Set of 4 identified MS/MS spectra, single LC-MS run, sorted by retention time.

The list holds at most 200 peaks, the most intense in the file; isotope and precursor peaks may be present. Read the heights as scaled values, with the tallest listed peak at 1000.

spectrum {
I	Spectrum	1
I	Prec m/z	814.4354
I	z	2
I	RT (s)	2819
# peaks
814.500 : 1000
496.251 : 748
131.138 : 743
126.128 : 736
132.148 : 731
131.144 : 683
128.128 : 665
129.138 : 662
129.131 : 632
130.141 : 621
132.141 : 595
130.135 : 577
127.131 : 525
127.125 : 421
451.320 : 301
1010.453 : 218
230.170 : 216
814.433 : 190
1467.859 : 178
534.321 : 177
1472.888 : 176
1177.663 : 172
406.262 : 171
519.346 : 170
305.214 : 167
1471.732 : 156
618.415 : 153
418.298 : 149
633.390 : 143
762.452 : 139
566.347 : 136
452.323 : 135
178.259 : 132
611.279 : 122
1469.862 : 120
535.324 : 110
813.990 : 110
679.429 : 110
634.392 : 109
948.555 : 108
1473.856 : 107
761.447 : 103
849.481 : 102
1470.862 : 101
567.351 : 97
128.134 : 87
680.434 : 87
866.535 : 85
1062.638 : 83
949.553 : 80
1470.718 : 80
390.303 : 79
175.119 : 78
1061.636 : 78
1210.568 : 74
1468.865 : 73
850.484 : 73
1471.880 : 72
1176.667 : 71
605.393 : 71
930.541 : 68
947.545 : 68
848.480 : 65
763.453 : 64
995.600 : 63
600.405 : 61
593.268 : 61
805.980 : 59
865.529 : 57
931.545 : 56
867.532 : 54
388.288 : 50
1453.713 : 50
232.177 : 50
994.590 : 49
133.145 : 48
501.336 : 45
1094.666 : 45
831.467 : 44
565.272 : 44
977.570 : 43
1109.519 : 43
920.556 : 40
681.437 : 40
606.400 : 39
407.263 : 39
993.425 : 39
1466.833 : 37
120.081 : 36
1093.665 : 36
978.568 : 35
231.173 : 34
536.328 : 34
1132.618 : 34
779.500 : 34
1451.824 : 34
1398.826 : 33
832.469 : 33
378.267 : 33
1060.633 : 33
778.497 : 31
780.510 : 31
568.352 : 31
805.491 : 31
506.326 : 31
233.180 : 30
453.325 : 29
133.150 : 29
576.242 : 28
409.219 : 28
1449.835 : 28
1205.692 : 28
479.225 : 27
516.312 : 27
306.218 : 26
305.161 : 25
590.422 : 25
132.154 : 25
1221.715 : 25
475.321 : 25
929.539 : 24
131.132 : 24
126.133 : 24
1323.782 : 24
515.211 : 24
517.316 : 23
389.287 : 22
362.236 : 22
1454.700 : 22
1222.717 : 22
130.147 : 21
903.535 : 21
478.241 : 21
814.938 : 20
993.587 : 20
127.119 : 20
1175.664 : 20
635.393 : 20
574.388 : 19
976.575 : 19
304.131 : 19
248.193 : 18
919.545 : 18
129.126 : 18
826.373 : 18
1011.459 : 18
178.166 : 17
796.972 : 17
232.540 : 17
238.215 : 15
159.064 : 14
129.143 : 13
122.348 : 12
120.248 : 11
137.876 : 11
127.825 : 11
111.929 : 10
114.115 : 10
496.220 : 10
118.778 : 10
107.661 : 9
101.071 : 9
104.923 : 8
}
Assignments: [(175.119, "y1 +R"), (409.219, "y3 +SF"), (496.251, "y4 +S"), (611.279, "y5 +N[+0.9840]"), (826.373, "y7 +SQ"), (1010.453, "y9 +PS"), (1109.519, "y10 +V"), (1210.568, "y11 +T"), (418.298, "b1 +[+304.2071]-L"), (519.346, "b2 +T"), (618.415, "b3 +V"), (1132.618, "b8"), (305.161, "y2-17"), (478.241, "y4-18"), (479.225, "y4-17"), (593.268, "y5-18"), (993.425, "y9-17"), (501.336, "b2-18"), (600.405, "b3-18"), (390.303, "a1"), (590.422, "a3"), (814.433, "precursor^2"), (515.211, "int(PSSQN[+0.9840])"), (101.071, "immonium Q"), (120.081, "immonium F"), (305.214, "cleaved tag"), (126.128, "reporter"), (126.133, "reporter"), (127.119, "reporter"), (127.125, "reporter"), (127.131, "reporter"), (128.128, "reporter"), (128.134, "reporter"), (129.126, "reporter"), (129.131, "reporter"), (129.138, "reporter"), (129.143, "reporter"), (130.135, "reporter"), (130.141, "reporter"), (130.147, "reporter"), (131.132, "reporter"), (131.138, "reporter"), (131.144, "reporter"), (132.141, "reporter"), (132.148, "reporter"), (132.154, "reporter"), (133.145, "reporter"), (133.150, "reporter"), (306.218, "cleaved tag iso1"), (814.938, "precursor^2 iso1"), (1011.459, "y9 iso1")]
Top hit: [+304.2071]-LTVPSSQN[+0.9840]SSFR, near certain, 99%
Molecular formula: C64[13C]7H115N17[15N]2O24; Share of listed intensity explained: 58%; From protein: Basement membrane-specific heparan sulfate proteoglycan core protein (Hspg2, Q05793)

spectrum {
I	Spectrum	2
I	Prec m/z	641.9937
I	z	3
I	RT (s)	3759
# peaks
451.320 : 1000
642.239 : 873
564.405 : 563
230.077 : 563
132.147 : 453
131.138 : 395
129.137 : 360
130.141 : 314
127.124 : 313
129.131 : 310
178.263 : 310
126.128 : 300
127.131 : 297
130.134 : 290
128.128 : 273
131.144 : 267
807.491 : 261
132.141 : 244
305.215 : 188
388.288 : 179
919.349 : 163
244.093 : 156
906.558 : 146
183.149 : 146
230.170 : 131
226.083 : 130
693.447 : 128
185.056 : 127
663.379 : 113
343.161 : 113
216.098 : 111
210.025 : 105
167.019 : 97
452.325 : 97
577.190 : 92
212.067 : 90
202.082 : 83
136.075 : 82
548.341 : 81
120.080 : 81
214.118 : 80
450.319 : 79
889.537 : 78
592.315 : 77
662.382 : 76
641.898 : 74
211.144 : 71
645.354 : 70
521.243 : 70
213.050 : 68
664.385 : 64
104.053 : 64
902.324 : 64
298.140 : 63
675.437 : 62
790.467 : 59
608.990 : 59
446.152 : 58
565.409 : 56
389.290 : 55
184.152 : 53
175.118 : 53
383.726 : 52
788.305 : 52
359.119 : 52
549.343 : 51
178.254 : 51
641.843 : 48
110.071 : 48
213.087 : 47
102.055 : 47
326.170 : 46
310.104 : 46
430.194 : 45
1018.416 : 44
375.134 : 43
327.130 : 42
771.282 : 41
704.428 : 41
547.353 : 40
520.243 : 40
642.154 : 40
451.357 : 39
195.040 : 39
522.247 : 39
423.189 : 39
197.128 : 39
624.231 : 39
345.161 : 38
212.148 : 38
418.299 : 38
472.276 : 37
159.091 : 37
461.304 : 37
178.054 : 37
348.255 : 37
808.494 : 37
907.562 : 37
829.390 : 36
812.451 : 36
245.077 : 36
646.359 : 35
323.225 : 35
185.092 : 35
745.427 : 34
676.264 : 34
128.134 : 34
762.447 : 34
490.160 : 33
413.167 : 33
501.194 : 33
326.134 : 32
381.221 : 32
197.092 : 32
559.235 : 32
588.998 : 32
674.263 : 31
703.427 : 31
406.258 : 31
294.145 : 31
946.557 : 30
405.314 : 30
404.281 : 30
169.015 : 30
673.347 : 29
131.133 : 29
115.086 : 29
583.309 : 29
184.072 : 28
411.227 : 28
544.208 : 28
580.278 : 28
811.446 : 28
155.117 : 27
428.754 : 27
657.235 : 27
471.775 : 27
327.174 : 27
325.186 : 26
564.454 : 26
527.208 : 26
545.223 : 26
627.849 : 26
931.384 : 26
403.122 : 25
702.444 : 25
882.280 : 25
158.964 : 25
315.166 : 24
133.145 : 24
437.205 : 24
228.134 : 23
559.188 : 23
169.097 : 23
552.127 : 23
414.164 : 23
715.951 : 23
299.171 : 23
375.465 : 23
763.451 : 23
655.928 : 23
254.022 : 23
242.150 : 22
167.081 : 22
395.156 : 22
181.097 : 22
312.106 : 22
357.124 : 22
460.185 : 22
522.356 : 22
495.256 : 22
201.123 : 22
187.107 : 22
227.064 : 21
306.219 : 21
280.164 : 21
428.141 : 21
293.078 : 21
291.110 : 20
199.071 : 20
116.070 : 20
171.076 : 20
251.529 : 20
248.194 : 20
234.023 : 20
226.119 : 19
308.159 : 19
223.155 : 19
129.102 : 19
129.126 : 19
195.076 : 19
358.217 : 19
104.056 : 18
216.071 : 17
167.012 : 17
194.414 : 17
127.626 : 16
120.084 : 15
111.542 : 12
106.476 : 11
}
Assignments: [(451.320, "y1 +K[+304.2071]"), (564.405, "y2 +L"), (693.447, "y3 +E"), (807.491, "y4 +N"), (906.558, "y5 +V"), (230.077, "b2 +DN"), (343.161, "b3 +I"), (430.194, "b4 +S"), (545.223, "b5 +D"), (674.263, "b6 +E"), (788.305, "b7 +N"), (919.349, "b8 +M"), (1018.416, "b9 +V"), (675.437, "y3-18"), (790.467, "y4-17"), (889.537, "y5-17"), (212.067, "b2-18"), (213.050, "b2-17"), (326.134, "b3-17"), (413.167, "b4-17"), (527.208, "b5-18"), (657.235, "b6-17"), (771.282, "b7-17"), (902.324, "b8-17"), (202.082, "a2"), (315.166, "a3"), (201.123, "int(IS)"), (214.118, "int(VN)"), (216.098, "int(EN-28)"), (226.083, "int(EN-18)"), (227.064, "int(DE-18)"), (228.134, "int(NI)"), (244.093, "int(EN)"), (245.077, "int(DE)"), (345.161, "int(NMV)"), (357.124, "int(ENM-18)"), (359.119, "int(DEN)"), (375.134, "int(ENM)"), (446.152, "int(SDEN)"), (490.160, "int(DENM)"), (102.055, "immonium E"), (104.053, "immonium M"), (305.215, "cleaved tag"), (126.128, "reporter"), (127.124, "reporter"), (127.131, "reporter"), (128.128, "reporter"), (128.134, "reporter"), (129.126, "reporter"), (129.131, "reporter"), (129.137, "reporter"), (130.134, "reporter"), (130.141, "reporter"), (131.133, "reporter"), (131.138, "reporter"), (131.144, "reporter"), (132.141, "reporter"), (132.147, "reporter"), (133.145, "reporter"), (306.219, "cleaved tag iso1"), (452.325, "y1 iso1"), (565.409, "y2 iso1"), (808.494, "y4 iso1"), (907.562, "y5 iso1")]
Top hit: DNISDENMVVNELK[+304.2071], near certain, 99%
Molecular formula: C74[13C]7H135N19[15N]2O30S; Share of listed intensity explained: 59%; From protein: Acetyl-coenzyme A synthetase 2-like, mitochondrial (Acss1, Q99NB1)

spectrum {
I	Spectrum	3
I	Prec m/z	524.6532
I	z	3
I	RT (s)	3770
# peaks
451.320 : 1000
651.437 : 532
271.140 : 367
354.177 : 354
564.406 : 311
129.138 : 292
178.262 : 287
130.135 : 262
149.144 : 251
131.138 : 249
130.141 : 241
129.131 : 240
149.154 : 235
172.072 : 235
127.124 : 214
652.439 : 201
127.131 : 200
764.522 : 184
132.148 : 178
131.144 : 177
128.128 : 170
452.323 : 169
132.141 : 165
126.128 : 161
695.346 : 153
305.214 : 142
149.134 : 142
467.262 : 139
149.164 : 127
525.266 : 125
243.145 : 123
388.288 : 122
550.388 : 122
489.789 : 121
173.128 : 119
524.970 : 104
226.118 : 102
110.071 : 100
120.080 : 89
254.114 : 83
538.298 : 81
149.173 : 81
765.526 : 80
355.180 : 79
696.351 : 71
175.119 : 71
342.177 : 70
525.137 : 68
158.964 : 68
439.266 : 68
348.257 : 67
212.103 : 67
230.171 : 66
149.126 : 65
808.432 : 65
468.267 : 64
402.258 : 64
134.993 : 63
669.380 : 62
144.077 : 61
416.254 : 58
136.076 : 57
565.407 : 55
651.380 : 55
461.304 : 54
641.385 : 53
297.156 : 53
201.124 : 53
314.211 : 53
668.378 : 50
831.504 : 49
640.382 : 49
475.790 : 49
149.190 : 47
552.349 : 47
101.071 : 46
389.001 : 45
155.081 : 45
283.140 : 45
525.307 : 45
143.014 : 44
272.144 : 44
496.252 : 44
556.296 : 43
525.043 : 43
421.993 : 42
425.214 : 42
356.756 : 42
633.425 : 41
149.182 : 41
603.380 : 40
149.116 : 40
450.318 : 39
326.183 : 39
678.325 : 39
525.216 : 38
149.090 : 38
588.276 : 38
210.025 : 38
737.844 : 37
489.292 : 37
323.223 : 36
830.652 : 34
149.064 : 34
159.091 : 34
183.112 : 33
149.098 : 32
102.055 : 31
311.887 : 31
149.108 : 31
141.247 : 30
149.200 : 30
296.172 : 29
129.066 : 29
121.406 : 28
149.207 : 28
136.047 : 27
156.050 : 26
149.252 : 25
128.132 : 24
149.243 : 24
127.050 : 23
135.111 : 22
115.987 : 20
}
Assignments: [(451.320, "y1 +K[+304.2071]"), (564.406, "y2 +I"), (651.437, "y3 +S"), (764.522, "y4 +L"), (172.072, "b2 +NG"), (271.140, "b3 +V"), (342.177, "b4 +A"), (496.252, "b6 +PG"), (695.346, "b8 +AQ"), (808.432, "b9 +I"), (633.425, "y3-18"), (254.114, "b3-17"), (678.325, "b8-17"), (144.077, "a2"), (243.145, "a3"), (226.118, "int(APG)"), (297.156, "int(APGA)"), (354.177, "int(PGAQ)"), (467.262, "int(PGAQI)"), (101.071, "immonium Q"), (305.214, "cleaved tag"), (126.128, "reporter"), (127.124, "reporter"), (127.131, "reporter"), (128.128, "reporter"), (128.132, "reporter"), (129.131, "reporter"), (129.138, "reporter"), (130.135, "reporter"), (130.141, "reporter"), (131.138, "reporter"), (131.144, "reporter"), (132.141, "reporter"), (132.148, "reporter"), (272.144, "b3 iso1"), (355.180, "int(PGAQ) iso1"), (452.323, "y1 iso1"), (468.267, "int(PGAQI) iso1"), (565.407, "y2 iso1"), (652.439, "y3 iso1"), (696.351, "b8 iso1"), (765.526, "y4 iso1")]
Top hit: NGVAPGAQILSIK[+304.2071], near certain, 99%
Molecular formula: C64[13C]7H123N17[15N]2O20; Share of listed intensity explained: 60%

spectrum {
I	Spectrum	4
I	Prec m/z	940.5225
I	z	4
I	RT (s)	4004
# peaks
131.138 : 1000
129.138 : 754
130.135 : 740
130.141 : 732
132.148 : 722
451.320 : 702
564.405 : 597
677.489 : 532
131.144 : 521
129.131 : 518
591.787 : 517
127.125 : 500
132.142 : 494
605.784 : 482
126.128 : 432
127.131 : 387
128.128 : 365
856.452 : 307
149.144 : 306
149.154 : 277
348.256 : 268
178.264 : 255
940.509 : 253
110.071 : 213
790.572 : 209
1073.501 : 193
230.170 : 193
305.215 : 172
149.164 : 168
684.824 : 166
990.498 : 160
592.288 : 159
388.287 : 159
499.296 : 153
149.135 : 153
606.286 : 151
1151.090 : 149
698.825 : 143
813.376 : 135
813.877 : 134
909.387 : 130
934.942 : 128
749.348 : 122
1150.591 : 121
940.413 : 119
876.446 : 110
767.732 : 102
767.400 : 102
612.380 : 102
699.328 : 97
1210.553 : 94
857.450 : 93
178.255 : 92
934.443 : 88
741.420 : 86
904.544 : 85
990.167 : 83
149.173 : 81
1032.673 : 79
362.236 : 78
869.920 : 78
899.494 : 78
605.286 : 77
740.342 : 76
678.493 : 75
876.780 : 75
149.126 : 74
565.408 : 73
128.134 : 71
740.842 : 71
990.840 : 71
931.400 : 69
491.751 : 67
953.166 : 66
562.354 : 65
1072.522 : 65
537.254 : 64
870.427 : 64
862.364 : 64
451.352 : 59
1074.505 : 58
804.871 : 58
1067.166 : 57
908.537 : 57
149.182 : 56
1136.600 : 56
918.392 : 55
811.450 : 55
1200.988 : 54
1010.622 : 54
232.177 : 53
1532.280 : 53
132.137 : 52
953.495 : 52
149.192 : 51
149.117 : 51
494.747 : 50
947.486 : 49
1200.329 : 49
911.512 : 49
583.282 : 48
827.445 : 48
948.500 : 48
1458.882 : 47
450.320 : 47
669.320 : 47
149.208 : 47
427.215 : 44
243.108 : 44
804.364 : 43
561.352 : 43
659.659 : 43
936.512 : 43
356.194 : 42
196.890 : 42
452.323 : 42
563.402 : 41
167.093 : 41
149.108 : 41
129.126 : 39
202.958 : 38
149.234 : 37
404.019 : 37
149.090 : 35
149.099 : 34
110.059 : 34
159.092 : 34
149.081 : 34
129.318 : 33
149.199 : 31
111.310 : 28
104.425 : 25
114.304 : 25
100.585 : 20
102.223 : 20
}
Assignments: [(451.320, "y1 +K[+304.2071]"), (564.405, "y2 +I"), (677.489, "y3 +L"), (790.572, "y4 +I"), (1032.673, "y6 +NQ"), (1458.882, "y10"), (1010.622, "y12^2 +EK[+304.2071]"), (1067.166, "y13^2 +I"), (362.236, "b1 +[+304.2071]-G"), (499.296, "b2 +H"), (612.380, "b3 +I"), (741.420, "b4 +E"), (856.452, "b5 +D"), (1073.501, "b7 +C[+57.0215]G"), (537.254, "b7^2"), (1210.553, "b8 +H"), (605.784, "b8^2"), (698.825, "b9^2 +W"), (749.348, "b10^2 +T"), (813.376, "b11^2 +Q"), (869.920, "b12^2 +I"), (934.443, "b13^2 +E"), (1150.591, "b14^2 +K[+304.2071]"), (767.400, "b14^3"), (876.446, "b17^3 +PTE"), (947.486, "b19^3 +VN"), (990.167, "b20^3 +Q"), (740.342, "b10-18^2"), (804.364, "b11-18^2"), (804.871, "b11-17^2"), (1532.280, "b21-18^2"), (243.108, "int(NQ)"), (356.194, "int(NQI)"), (562.354, "int(EK[+304.2071])"), (669.320, "int(PTEVNQ)"), (110.071, "immonium H"), (159.092, "immonium W"), (305.215, "cleaved tag"), (126.128, "reporter"), (127.125, "reporter"), (127.131, "reporter"), (128.128, "reporter"), (128.134, "reporter"), (129.126, "reporter"), (129.131, "reporter"), (129.138, "reporter"), (130.135, "reporter"), (130.141, "reporter"), (131.138, "reporter"), (131.144, "reporter"), (132.137, "reporter"), (132.142, "reporter"), (132.148, "reporter"), (452.323, "y1 iso1"), (565.408, "y2 iso1"), (606.286, "b8^2 iso1"), (678.493, "y3 iso1"), (699.328, "b9^2 iso1"), (740.842, "b10-18^2 iso1"), (767.732, "b14^3 iso1"), (813.877, "b11^2 iso1"), (857.450, "b5 iso1"), (870.427, "b12^2 iso1"), (876.780, "b17^3 iso1"), (934.942, "b13^2 iso1"), (990.498, "b20^3 iso1"), (990.840, "b20^3 iso2"), (1074.505, "b7 iso1"), (1151.090, "b14^2 iso1")]
Top hit: [+304.2071]-GHIEDC[+57.0215]GHWTQIEK[+304.2071]PTEVNQILIK[+304.2071] picked at isotope +1, near certain, 99%
Molecular formula: C149[13C]21H272N38[15N]6O48S; Share of listed intensity explained: 72%; From protein: Bifunctional epoxide hydrolase 2 (Ephx2, P34914)

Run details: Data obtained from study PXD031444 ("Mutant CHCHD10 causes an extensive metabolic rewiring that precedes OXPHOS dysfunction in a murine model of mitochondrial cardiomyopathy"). This sample is of Mus musculus origin. The study asks how mutant CHCHD10 drives metabolic rewiring and the mitochondrial integrated stress response in the heart before bioenergetic failure. Heart tissue from CHCHD10 knock-in mutant mice and wild-type controls was profiled by proteomics. The sample: material: heart. Digestion of the proteins employed trypsin. Fragment spectra were generated by HCD and measured on Orbitrap Fusion Lumos.